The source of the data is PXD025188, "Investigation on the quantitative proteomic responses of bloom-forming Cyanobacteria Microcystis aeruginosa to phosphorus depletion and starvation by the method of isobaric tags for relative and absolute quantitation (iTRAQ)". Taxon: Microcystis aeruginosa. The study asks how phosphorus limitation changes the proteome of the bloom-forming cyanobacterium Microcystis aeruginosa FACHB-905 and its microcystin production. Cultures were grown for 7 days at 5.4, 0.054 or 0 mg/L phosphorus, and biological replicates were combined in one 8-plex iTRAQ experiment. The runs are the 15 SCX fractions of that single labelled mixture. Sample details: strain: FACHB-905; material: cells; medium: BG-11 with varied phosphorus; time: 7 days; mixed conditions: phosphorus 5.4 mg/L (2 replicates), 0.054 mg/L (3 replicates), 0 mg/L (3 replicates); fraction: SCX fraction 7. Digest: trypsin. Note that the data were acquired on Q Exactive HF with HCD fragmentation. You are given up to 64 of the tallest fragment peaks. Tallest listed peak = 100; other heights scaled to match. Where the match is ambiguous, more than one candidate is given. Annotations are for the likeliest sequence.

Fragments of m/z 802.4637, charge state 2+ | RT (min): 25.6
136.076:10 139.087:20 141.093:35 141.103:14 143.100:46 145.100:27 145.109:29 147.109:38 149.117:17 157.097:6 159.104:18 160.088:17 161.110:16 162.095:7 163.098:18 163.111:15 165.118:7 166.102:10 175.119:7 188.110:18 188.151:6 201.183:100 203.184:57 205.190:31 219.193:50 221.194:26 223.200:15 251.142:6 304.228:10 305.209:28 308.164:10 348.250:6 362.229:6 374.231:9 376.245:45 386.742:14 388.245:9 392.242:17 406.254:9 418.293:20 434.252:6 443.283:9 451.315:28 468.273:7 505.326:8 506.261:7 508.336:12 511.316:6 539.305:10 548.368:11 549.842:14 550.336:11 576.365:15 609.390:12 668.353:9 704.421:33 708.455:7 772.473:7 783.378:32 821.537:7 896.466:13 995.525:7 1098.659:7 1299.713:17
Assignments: 451.315 [y1 +K[+304.2054]]; 508.336 [y2 +G]; 609.390 [y3 +T]; 708.455 [y4 +V]; 821.537 [y5 +I]; 376.245 [b1 +[+304.2054]-A]; 539.305 [b2 +Y]; 668.353 [b3 +E]; 783.378 [b4 +D]; 896.466 [b5 +I]; 995.525 [b6 +V]; 348.250 [a1]; 511.316 [a2]; 136.076 [imm. Y]; 305.209 [tag ion]
Match: [+304.2054]-AYEDIVTGK[+304.2054]
Estimated probability: 0.99
Mods: an iTRAQ 8-plex tag on the N-terminus and an iTRAQ 8-plex tag on K9; Chemical formula: C58[13C]14H118N16[15N]2O22; Error: +3.1 ppm; Intensity explained: 20%; Bonds covered: 8 of 8; Protein match: Uncharacterized protein (MAE_03100, B0JMW8); Protein positions: 82-90; Protein's organism: Microcystis aeruginosa; Order not shown by the fragments: none